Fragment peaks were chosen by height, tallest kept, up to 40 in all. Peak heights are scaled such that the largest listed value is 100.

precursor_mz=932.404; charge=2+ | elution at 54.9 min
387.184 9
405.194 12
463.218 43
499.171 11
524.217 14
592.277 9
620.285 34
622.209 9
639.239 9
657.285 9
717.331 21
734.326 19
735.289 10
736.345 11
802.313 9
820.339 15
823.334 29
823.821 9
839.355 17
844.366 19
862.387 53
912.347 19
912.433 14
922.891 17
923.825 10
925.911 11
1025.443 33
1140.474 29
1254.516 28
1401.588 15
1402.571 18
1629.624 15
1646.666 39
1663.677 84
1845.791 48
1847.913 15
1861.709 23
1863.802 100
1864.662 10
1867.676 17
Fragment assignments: 405.194 (y3), 620.285 (y6), 734.326 (y7), 862.387 (y8), 1025.443 (y9), 1140.474 (y10), 1254.516 (y11), 1401.588 (y12), 1663.677 (y14), 463.218 (b4), 839.355 (b7), 387.184 (y3-H2O), 844.366 (y8-H2O), 1646.666 (y14-NH3), 823.334 (y14-H2O++), 823.821 (y14-NH3++), 592.277 (b5-H2O), 1863.802 (precursor)
Best hit: TVFDFNDYQNGSAEEK (prob. 99%)
Molecular formula: C81H114N20O31; Calculated monoisotopic mass: 1862.7959 Da; Backbone bonds with an ion: 9 of 15; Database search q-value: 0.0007; Neutral mass: 1862.793 Da; Order not fixed by the main ion series: T1-V2, F3-D4, G11-A13, E14-K16

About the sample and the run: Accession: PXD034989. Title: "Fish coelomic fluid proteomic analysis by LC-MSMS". Enzyme: trypsin. Which instrument? timsTOF Pro.